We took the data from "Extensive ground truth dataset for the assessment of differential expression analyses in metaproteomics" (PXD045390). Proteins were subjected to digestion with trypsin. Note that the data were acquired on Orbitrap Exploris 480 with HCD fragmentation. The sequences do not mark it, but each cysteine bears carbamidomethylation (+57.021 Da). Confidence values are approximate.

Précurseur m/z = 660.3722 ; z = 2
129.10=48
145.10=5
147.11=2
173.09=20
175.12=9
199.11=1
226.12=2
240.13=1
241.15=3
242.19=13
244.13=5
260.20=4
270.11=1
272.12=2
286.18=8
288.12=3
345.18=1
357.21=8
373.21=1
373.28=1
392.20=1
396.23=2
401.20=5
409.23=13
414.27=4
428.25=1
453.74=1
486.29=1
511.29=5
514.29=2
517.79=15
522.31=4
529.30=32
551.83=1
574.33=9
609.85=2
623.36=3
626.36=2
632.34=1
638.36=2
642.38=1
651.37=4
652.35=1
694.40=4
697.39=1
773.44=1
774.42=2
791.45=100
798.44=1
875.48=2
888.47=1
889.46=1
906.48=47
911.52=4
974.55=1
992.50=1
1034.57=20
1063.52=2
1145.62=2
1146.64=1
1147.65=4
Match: TAIKDPATLPHR [0.99]
Explained intensity: 79%; Bonds covered: 10 of 11; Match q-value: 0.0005; Precursor neutral mass: 1318.730 Da; Residues whose order the peaks leave open: P10-H11
Assignments: a2 at 145.10 | b2 at 173.09 | y1 at 175.12 | internal IK at 242.19 | internal KD at 244.13 | b3 at 286.18 | internal IKD at 357.21 | y3-17 at 392.20 | y7^2 at 396.23 | y3 at 409.23 | b4 at 414.27 | internal AIKD at 428.25 | y8^2 at 453.74 | b5-18 at 511.29 | y9^2 at 517.79 | y4 at 522.31 | b5 at 529.30 | y10^2 at 574.33 | y11^2 at 609.85 | y5 at 623.36 | b6 at 626.36 | parent-18^2 at 651.37 | y6 at 694.40 | b7 at 697.39 | y7-18 at 773.44 | y7-17 at 774.42 | y7 at 791.45 | b8 at 798.44 | y8-18 at 888.47 | y8-17 at 889.46 | y8 at 906.48 | b9 at 911.52 | y9 at 1034.57 | b11 at 1145.62 | y10 at 1147.65